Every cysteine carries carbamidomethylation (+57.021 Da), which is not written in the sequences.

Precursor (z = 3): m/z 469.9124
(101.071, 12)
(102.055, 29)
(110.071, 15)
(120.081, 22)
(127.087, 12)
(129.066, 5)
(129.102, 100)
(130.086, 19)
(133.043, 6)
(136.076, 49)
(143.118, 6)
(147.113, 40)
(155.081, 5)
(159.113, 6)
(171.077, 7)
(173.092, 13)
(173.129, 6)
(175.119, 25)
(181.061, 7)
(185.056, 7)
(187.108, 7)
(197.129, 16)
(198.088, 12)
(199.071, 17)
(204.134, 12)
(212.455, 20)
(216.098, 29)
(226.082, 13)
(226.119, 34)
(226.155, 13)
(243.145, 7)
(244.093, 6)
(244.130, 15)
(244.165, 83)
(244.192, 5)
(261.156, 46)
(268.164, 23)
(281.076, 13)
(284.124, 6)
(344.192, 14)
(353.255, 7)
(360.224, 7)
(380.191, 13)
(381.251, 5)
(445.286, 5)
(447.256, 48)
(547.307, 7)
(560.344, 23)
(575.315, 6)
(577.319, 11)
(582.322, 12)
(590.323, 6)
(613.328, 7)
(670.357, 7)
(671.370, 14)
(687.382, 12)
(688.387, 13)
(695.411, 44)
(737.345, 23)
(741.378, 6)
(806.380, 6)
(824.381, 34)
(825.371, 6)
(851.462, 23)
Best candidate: NEANKYQISVNK, probability 0.99
Monoisotopic mass: 1406.7154 Da
Precursor error: -0.0 ppm
Bonds covered: 8 of 11
Neutral mass: 1406.715 Da
Termini: one end was not made by the enzyme
Interpreted peaks: y1-H2O 129.102; imm. Y 136.076; y4 447.256; y2 261.156; y1 147.113; imm. E 102.055; a2 216.098; y7 851.462; y5 560.344; y1-NH3 130.086; y2-NH3 244.130; y6-NH3 671.370; b2-H2O 226.082; imm. Q 101.071; y2-H2O 243.145; y3 360.224; y9 2+ 547.307; b2 244.093

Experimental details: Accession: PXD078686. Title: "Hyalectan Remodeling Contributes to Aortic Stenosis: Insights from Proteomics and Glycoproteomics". Material from Homo sapiens was analysed. Recorded for this sample: material: aortic valve leaflet; extract: 4 M guanidine hydrochloride extract (core matrisome), deglycosylated. The protein sample was treated with trypsin for digestion. The instrument in this experiment was Q Exactive HF; ions were fragmented by HCD.